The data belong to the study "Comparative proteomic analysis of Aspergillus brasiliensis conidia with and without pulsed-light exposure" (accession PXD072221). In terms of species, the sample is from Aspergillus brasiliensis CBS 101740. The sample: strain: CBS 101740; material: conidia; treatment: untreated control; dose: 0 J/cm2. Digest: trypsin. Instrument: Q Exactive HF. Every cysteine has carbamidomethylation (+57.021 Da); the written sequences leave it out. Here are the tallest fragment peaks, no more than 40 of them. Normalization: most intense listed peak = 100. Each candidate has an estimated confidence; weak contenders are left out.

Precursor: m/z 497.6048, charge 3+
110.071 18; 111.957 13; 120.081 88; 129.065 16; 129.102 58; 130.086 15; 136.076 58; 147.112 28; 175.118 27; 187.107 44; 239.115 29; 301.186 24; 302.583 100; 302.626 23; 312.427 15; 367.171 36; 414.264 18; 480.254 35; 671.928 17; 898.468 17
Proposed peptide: THQIISSYFIGPK [almost certain, 99%]
Calculated monoisotopic mass: 1489.7929 Da
Precursor mass error: -0.2 ppm
Intensity explained: 63%
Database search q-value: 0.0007
Measured neutral mass: 1489.793 Da
Peak assignments:
m/z 110.071: immonium H
m/z 120.081: immonium F
m/z 129.102: y1-H2O
m/z 130.086: y1-NH3
m/z 136.076: immonium Y
m/z 147.112: y1
m/z 239.115: b2
m/z 301.186: y3
m/z 367.171: b3
m/z 414.264: y4
m/z 480.254: b4
m/z 898.468: y8